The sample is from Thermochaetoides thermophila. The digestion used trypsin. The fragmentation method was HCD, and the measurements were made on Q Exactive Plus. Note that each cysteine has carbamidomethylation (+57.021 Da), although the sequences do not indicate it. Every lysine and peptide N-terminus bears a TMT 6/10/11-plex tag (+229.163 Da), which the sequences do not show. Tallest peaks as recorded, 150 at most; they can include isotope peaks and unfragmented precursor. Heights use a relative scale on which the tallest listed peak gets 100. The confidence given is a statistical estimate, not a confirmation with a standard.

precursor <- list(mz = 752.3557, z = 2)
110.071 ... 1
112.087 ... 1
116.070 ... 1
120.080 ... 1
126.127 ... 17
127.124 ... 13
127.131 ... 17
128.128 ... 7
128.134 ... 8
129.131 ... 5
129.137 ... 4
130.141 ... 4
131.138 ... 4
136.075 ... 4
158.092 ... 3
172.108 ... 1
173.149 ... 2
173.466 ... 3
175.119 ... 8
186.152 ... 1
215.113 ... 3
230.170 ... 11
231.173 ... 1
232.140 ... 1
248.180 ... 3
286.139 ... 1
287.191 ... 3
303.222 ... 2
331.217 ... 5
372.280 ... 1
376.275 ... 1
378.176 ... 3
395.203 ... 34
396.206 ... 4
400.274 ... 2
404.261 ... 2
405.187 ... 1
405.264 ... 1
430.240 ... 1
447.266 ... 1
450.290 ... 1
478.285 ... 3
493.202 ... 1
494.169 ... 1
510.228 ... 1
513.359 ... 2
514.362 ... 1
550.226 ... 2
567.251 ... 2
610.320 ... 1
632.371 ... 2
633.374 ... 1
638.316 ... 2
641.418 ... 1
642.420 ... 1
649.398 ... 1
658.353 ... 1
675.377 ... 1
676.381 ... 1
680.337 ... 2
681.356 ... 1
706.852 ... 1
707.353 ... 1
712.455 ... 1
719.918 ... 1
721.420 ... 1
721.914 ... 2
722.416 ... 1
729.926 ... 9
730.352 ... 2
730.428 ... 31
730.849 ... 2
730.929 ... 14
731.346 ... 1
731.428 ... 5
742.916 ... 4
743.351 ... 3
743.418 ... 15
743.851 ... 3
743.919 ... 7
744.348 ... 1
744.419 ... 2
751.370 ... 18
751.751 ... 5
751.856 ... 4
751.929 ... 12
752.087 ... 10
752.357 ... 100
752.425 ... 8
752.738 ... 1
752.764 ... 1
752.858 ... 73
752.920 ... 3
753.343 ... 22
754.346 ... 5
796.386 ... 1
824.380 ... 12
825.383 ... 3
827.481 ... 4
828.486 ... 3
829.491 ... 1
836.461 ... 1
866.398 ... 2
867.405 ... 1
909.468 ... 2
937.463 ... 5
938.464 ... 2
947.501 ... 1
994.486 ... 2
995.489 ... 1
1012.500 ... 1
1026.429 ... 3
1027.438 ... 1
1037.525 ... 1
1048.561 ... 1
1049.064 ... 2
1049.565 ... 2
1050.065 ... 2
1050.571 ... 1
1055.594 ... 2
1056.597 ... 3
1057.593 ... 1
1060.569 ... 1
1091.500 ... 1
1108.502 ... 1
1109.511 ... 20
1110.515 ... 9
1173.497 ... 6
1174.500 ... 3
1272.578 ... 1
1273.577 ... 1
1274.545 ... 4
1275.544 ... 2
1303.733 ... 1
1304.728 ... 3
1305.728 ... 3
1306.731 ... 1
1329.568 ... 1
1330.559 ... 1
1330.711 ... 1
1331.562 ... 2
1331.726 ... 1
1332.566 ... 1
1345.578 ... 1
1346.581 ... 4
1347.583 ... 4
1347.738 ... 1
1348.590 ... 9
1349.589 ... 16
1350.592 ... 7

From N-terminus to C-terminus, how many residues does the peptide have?
A total of 11 residues.

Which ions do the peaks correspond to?
175.119 y(1) | 232.140 y(2) | 395.203 y(3) | 510.228 y(4) | 567.251 y(5) | 680.337 y(6) | 866.398 y(8) | 1026.429 y(9) | 1173.497 y(10) | 331.217 b(1) | 478.285 b(2) | 638.316 b(3) | 824.380 b(5) | 937.463 b(6) | 994.486 b(7) | 1109.511 b(8) | 1272.578 b(9) | 158.092 y(1)-NH3 | 215.113 y(2)-NH3 | 378.176 y(3)-NH3 | 493.202 y(4)-NH3 | 550.226 y(5)-NH3 | 1091.500 b(8)-H2O | 303.222 a(1) | 450.290 a(2) | 610.320 a(3) | 796.386 a(5) | 909.468 a(6) | 743.351 precursor-H2O²⁺ | 743.851 precursor-NH3²⁺ | 752.357 precursor²⁺ | 286.139 internal-IGD | 494.169 internal-FCDA | 112.087 Imm-R-NH3 | 120.080 Imm-F | 136.075 Imm-Y | 230.170 whole tag | 126.127 reporter | 127.124 reporter | 127.131 reporter | 128.128 reporter | 128.134 reporter | 129.131 reporter | 129.137 reporter | 130.141 reporter | 131.138 reporter | 231.173 whole tag+i | 396.206 y(3)+i | 744.348 precursor-NH3²⁺+i | 825.383 b(5)+i | 867.405 y(8)+i | 938.464 b(6)+i | 995.489 b(7)+i | 1027.438 y(9)+i | 1110.515 b(8)+i | 1174.500 y(10)+i | 1273.577 b(9)+i

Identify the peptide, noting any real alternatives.
* TFCDAIGDYGR, 99%

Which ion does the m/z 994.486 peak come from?
m/z 994.486 represents b(7), namely the first 7 residues (TFCDAIG), charge 1+.

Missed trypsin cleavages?
Count: 0.

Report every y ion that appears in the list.
y1, y2, y3, y4, y5, y6, y8, y9 and y10.